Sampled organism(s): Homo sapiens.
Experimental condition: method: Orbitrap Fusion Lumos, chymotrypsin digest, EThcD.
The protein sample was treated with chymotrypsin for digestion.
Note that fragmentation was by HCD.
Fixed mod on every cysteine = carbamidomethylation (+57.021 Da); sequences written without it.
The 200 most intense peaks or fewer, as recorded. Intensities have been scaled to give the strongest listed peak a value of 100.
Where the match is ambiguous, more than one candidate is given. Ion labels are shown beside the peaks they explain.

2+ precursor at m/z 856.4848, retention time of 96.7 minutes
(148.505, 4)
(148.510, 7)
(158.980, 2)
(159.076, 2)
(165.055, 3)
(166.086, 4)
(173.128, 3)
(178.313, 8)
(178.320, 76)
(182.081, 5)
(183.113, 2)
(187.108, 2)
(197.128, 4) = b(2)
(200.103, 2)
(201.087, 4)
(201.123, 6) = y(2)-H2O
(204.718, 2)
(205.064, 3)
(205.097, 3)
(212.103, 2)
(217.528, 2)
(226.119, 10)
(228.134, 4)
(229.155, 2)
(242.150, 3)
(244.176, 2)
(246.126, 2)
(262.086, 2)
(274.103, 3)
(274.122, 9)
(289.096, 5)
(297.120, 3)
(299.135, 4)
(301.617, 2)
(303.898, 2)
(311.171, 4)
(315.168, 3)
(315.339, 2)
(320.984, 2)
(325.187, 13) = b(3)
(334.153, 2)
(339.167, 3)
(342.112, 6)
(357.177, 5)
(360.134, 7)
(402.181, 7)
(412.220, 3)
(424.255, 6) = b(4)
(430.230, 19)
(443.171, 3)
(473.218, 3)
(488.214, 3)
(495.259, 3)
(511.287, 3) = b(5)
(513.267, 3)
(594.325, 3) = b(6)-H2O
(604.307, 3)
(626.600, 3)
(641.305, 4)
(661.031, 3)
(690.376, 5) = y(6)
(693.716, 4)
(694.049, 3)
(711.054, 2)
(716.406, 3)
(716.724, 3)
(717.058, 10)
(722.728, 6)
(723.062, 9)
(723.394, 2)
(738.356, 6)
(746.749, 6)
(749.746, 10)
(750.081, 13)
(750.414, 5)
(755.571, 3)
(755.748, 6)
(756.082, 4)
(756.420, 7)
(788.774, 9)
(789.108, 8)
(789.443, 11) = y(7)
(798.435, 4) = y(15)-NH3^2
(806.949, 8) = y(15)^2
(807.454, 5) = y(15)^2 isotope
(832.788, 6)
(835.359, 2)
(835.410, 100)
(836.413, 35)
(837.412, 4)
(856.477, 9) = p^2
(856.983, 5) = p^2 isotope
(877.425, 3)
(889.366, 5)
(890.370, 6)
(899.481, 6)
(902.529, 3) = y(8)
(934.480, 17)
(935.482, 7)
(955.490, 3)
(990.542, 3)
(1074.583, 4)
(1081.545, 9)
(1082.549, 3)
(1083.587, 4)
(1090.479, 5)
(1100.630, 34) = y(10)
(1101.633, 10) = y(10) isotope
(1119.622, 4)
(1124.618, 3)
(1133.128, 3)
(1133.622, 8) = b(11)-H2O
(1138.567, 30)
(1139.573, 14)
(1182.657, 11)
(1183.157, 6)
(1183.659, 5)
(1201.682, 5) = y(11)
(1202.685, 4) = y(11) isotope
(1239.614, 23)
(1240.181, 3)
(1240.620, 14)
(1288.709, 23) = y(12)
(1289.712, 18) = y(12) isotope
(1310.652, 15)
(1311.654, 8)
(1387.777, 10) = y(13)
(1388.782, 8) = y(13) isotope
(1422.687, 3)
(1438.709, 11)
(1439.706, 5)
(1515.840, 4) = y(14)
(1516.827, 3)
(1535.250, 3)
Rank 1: VPQVSTPTLVEVSRSL, near certain, 99%
Modified residues: none
Precursor error: +2.0 ppm
Bonds covered: 9 of 15
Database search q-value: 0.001
Species: Bos taurus
Observed mass: 1710.955 Da
Cleavage: one end was not made by the enzyme